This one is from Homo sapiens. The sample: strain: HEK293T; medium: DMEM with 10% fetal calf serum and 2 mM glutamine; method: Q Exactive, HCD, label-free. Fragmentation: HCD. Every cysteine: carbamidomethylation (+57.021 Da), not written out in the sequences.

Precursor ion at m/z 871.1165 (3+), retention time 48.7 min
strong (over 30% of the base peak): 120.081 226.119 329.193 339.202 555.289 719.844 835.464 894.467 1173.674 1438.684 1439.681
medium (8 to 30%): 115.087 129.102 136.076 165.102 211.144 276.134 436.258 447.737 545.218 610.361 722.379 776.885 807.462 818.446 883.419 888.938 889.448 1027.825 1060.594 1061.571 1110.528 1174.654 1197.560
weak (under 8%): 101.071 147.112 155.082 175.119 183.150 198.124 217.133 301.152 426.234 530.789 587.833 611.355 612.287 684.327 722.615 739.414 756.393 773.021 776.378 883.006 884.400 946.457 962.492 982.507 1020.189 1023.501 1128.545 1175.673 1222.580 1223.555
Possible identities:
1. PQPLSQALPQLPGSSSEPLEPEPGR, 99%
Mods: none; Monoisotopic mass: 2610.3289 Da; Mass error: -0.5 ppm; Explained intensity: 74%; Source protein: Prolyl hydroxylase EGLN2 (EGLN2, Q96KS0); Protein's organism: Homo sapiens; Residues the ladder does not order: P1-Q2, P3-L4, S5-A7, P9-Q10, P12-S14, P18-L19, P21-E22, P23-G24
Identified fragments: [(101.071, "Q immonium"), (155.082, "internal PG"), (165.102, "y3^2"), (175.119, "y1"), (183.150, "internal PL-28"), (198.124, "a2"), (211.144, "internal PL"), (226.119, "b2"), (329.193, "y3"), (339.202, "internal QPL"), (426.234, "internal QPLS"), (436.258, "b4"), (447.737, "y8^2"), (545.218, "internal PGSSSE"), (555.289, "y5"), (684.327, "y6"), (719.844, "y14^2"), (722.379, "b7"), (776.378, "y15^2"), (818.446, "b8-17"), (835.464, "b8"), (888.938, "y17^2"), (889.448, "y17^2 isotope"), (894.467, "y8"), (1023.501, "y9"), (1060.594, "b10"), (1110.528, "y10"), (1173.674, "b11"), (1197.560, "y11"), (1438.684, "y14"), (1439.681, "y14 isotope")]